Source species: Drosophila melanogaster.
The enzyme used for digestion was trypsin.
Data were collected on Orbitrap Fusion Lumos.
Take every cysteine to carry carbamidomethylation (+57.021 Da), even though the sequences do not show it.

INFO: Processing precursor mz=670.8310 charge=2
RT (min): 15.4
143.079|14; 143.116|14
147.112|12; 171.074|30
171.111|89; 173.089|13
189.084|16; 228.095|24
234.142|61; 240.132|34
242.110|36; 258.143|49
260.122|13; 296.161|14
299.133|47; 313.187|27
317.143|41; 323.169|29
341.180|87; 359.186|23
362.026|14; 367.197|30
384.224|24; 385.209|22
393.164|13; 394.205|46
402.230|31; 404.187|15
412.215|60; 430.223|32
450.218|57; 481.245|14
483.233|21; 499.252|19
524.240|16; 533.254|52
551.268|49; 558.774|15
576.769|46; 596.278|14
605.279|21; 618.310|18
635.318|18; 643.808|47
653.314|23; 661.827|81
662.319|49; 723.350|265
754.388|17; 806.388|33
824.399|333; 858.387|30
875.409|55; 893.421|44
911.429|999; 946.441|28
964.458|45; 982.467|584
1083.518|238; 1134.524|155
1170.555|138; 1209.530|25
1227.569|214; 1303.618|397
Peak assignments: 147.112 [y1+]; 234.142 [y2+]; 450.218 [y4+]; 551.268 [y5+]; 723.350 [y7+]; 824.399 [y8+]; 911.429 [y9+]; 982.467 [y10+]; 1083.518 [y11+]; 1170.555 [y12+]; 1227.569 [y13+]; 171.111 [b2+]; 258.143 [b3+]; 359.186 [b4+]; 430.223 [b5+]; 618.310 [b7+]; 533.254 [y5-H2O+]; 806.388 [y8-H2O+]; 404.187 [y8-NH3++]; 893.421 [y9-H2O+]; 964.458 [y10-H2O+]; 483.233 [y10-NH3++]; 576.769 [y12-H2O++]; 605.279 [y13-H2O++]; 240.132 [b3-H2O+]; 341.180 [b4-H2O+]; 412.215 [b5-H2O+]; 499.252 [b6-H2O+]; 143.116 [a2+]; 661.827 [p-H2O++]; 662.319 [p-NH3++]; 260.122 [int(STA)]; 317.143 [int(GSTA)]
ID: LGSTASTATTSESK - 99%
Modifications: none | Precursor neutral mass: 1339.647 Da